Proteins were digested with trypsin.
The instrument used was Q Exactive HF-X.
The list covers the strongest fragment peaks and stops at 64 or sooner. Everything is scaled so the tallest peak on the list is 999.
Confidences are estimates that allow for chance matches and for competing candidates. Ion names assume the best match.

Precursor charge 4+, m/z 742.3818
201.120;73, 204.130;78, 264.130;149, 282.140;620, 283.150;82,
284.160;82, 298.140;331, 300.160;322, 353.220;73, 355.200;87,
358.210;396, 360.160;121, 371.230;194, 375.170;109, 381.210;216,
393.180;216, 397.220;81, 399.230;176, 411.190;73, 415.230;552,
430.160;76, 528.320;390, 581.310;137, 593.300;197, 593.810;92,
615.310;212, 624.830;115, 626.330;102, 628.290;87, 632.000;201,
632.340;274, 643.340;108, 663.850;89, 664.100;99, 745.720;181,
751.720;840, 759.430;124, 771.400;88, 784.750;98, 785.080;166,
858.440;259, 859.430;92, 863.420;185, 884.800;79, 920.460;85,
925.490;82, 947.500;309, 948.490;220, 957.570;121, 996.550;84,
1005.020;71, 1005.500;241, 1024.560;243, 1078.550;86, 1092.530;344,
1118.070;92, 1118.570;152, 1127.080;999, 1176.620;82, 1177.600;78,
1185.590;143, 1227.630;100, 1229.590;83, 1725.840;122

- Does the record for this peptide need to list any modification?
  Modifications to report: none.

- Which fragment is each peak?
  {"358.210": "y4", "415.230": "y5 +G", "528.320": "y6 +I", "643.340": "y7 +D", "771.400": "y8 +Q", "858.440": "y9 +S", "1005.500": "y10 +F", "1092.530": "y11 +S", "1229.590": "y12 +H", "947.500": "y19++", "632.000": "y19+++", "1005.020": "y20++ +D", "1078.550": "y21++ +F", "1127.080": "y22++ +P", "751.720": "y22+++", "1176.620": "y23++ +V", "784.750": "y23+++", "615.310": "b6", "1118.070": "y22-H2O++", "1118.570": "y22-NH3++", "298.140": "b3-H2O", "632.340": "y19+++ 13C", "785.080": "y23+++ 13C"}

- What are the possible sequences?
  VSEPTTVPFDVRPGGVVHSFSQDIGPGGK
Conf.: firm

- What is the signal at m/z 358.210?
  At m/z 358.210 the ion is y4, which denotes the last 4 residues (PGGK), charge 1+.

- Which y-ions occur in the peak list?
  y4, y5, y6, y7, y8, y9, y10, y11, y12, y19, y20, y21, y22 and y23.

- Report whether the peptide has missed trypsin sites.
  Missed sites: 0.